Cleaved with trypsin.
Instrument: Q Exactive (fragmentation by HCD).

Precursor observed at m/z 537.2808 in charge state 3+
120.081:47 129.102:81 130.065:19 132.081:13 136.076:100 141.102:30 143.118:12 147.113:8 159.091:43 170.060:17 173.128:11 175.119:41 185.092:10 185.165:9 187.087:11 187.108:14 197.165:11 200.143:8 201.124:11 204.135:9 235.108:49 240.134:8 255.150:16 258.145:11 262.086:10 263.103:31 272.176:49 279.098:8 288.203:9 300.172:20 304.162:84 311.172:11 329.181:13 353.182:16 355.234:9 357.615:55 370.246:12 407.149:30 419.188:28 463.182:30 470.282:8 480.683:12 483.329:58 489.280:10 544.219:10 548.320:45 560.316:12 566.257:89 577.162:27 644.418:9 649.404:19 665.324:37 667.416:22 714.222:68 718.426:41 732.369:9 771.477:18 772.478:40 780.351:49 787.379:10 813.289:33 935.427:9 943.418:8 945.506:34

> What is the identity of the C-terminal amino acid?
Arginine (R).

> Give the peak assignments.
175.119: y1 +R
304.162: y2 +E
419.188: y3 +D
566.257: y4 +F
665.324: y5 +V
780.351: y6 +D
943.418: y7 +Y
370.246: b3 +KQL
483.329: b4 +L
667.416: b6 +PS
945.506: b8 +YD
732.369: y12-18^2
240.134: b2-17
120.081: b2-18^2
649.404: b6-18
355.234: int. QLL
463.182: int. PSYD
136.076: Imm-Y

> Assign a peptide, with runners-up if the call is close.
  KQLLPSYDVFDER [99%]

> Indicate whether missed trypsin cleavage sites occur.
The chain stayed uncut after K1, which makes 1.

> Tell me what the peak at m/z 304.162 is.
The ion at m/z 304.162 is y2, corresponding to the last 2 residues (ER), charge 1+.

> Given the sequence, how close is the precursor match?
Computed m/z 537.2789, giving +3.6 ppm error.